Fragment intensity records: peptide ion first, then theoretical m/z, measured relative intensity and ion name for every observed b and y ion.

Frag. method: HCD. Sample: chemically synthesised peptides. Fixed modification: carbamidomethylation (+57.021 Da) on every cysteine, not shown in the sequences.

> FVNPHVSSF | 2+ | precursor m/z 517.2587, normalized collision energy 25
166.086, 370 y1
247.144, 569 b2
253.118, 170 y2
340.150, 40 y3
361.187, 140 b3
394.190, 20 y7^2+
434.719, 30 b8^2+
443.725, 30 y8^2+
576.278, 529 y5
595.299, 50 b5
673.330, 440 y6
694.367, 60 b6
781.399, 90 b7
787.373, 999 y7
868.431, 90 b8
886.442, 180 y8

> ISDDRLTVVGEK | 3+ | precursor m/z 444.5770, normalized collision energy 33
147.113, 290 y1
201.123, 40 b2
276.155, 50 y2
333.177, 290 y3
432.245, 150 y4
451.277, 120 y8^2+
500.277, 20 b9^2+
508.790, 490 y9^2+
531.314, 40 y5
566.304, 170 y10^2+
587.278, 20 b5
609.820, 999 y11^2+
632.361, 40 y6
700.362, 40 b6
745.445, 30 y7
801.410, 10 b7

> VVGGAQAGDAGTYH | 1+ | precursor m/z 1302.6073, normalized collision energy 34
156.077, 999 y1
199.144, 60 b2
313.187, 50 b4
319.140, 549 y2
384.224, 120 b5
420.188, 180 y3
477.209, 420 y4
512.283, 110 b6
548.246, 719 y5
640.341, 20 b8
663.273, 140 y6
720.295, 390 y7
755.368, 80 b9
791.332, 330 y8
826.405, 60 b10
919.390, 30 y9
984.474, 30 b12
990.428, 70 y10
1047.449, 70 y11
1104.470, 250 y12
1147.538, 30 b13
1203.539, 60 y13

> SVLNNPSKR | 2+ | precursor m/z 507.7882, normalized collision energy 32
175.119, 260 y1
187.108, 709 b2
300.192, 160 b3
358.196, 210 y6^2+
390.246, 50 y3
414.235, 60 b4
414.738, 909 y7^2+
464.272, 110 y8^2+
487.299, 729 y4
601.342, 490 y5
715.385, 799 y6
828.469, 999 y7

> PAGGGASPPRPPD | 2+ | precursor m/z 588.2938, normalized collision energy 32
134.045, 190 y1
169.097, 480 b2
226.119, 200 b3
231.098, 270 y2
283.140, 170 b4
328.150, 220 y3
339.682, 90 y6^2+
340.162, 110 b5
383.198, 110 y7^2+
411.199, 200 b6
498.231, 180 b7
521.775, 100 b12^2+
581.304, 110 y5
678.357, 989 y6
765.389, 629 y7
836.426, 220 y8
848.437, 90 b10
893.448, 180 y9
950.469, 150 y10
1007.490, 999 y11
1078.528, 519 y12

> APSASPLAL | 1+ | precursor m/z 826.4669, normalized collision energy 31
169.097, 90 b2
256.129, 280 b3
327.166, 130 b4
413.276, 999 y4
414.198, 599 b5
500.308, 160 y5
624.335, 290 b7
695.372, 300 b8
755.430, 130 y8

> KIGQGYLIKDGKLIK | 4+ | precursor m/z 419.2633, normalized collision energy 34
147.113, 999 y1
242.186, 200 b2
260.197, 266 y2
279.702, 366 y5^2+
299.208, 166 b3
337.216, 33 y6^2+
373.281, 200 y3
401.263, 333 y7^2+
457.805, 400 y8^2+
484.288, 200 b5
514.347, 333 y9^2+
558.397, 133 y5
624.390, 33 y11^2+
647.351, 100 b6
673.424, 366 y6
760.435, 67 b7
801.519, 266 y7
914.603, 100 y8

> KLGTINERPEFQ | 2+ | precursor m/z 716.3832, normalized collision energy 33
147.076, 744 y1
242.186, 255 b2
294.145, 43 y2
299.208, 64 b3
400.255, 43 b4
513.340, 43 b5
520.240, 128 y4
569.814, 128 b10^2+
627.382, 21 b6
643.349, 149 b11^2+
676.341, 170 y5
756.425, 43 b7
805.384, 106 y6
912.526, 64 b8
919.427, 361 y7
1032.511, 276 y8
1133.559, 106 y9
1190.580, 999 y10
1303.664, 468 y11

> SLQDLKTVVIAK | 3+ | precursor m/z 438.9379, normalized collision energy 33
147.113, 859 y1
201.123, 659 b2
218.150, 999 y2
331.234, 470 y3
379.760, 160 y7^2+
430.302, 380 y4
436.302, 140 y8^2+
444.209, 80 b4
493.816, 170 y9^2+
529.371, 260 y5
549.332, 999 b10^2+
557.845, 270 y10^2+
614.387, 100 y11^2+
630.419, 849 y6
685.388, 90 b6
758.513, 280 y7
786.436, 80 b7
871.598, 220 y8
986.624, 130 y9